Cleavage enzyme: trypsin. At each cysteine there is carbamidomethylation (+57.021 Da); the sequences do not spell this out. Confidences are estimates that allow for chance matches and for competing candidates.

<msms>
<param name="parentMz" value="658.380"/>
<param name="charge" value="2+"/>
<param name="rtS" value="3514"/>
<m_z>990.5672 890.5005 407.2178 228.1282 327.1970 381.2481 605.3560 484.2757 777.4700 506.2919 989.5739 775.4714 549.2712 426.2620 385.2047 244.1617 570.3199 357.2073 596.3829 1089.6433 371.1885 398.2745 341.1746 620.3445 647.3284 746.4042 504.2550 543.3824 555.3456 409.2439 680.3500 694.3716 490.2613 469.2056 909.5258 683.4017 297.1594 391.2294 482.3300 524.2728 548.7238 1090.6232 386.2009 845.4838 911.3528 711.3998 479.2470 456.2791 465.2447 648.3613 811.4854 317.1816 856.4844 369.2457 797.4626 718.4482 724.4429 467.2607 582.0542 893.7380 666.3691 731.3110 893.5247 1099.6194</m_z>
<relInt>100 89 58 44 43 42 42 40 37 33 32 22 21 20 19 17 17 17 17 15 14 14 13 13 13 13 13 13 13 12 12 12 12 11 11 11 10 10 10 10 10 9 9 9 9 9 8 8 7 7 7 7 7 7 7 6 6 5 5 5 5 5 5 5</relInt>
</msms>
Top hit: LNVVDGLVVYPK
Probability correct: 99%
Competing matches: n/a
Mods: none
Matched intensity: 46%
Backbone bonds with an ion: 9 of 11
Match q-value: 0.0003
Neutral mass: 1314.745 Da
Annotation:
y2	244.1617
y3	407.2178
y4	506.2919
y5	605.3560
y6	718.4482
y7	775.4714
y8	890.5005
y9	989.5739
b2	228.1282
b3	327.1970
b4	426.2620
b7	711.3998
b9	909.5258
b4-NH3	409.2439
b5-NH3	524.2728
b7-NH3	694.3716
a4	398.2745
a7	683.4017
internal GLVV	369.2457
internal VVDG	371.1885
internal VDGL	385.2047